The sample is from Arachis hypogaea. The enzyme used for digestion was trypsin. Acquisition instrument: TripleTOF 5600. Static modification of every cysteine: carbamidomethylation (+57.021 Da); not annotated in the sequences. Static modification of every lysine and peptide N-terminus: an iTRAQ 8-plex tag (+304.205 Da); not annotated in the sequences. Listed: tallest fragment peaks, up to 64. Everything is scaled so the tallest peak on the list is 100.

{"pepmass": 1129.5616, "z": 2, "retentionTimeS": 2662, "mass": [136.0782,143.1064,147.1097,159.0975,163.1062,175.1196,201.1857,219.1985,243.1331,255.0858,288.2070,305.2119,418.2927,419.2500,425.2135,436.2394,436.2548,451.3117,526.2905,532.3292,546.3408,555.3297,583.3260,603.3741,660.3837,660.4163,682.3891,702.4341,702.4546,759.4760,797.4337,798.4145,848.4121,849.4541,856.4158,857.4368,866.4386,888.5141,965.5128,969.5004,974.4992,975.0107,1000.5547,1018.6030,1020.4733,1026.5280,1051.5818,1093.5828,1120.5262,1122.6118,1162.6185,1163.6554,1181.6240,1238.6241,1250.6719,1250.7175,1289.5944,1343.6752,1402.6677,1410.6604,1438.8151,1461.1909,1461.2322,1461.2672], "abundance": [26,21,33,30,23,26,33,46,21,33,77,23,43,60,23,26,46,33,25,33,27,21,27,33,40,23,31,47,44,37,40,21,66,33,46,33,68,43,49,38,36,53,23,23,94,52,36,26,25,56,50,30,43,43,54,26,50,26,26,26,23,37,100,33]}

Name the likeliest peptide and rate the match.
MFSGELGPDGDYFIYSR
P(correct): 99%
Lower-ranked matches: none

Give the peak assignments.
175.1196  y1
425.2135  y3
1020.4733  y8
1289.5944  y11
1402.6677  y12
436.2548  b1
583.3260  b2
856.4158  b5
969.5004  b6
1026.5280  b7
1238.6241  b9
1410.6604  b11
555.3297  a2
1120.5262  parent-H2O(2+)
136.0782  imm. Y
305.2119  tag ion

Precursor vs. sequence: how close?
The mass error is +18.5 ppm, as the calculated m/z is 1129.5407.

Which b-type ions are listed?
b1, b2, b5, b6, b7, b9 and b11.

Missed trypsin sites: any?
No site was missed.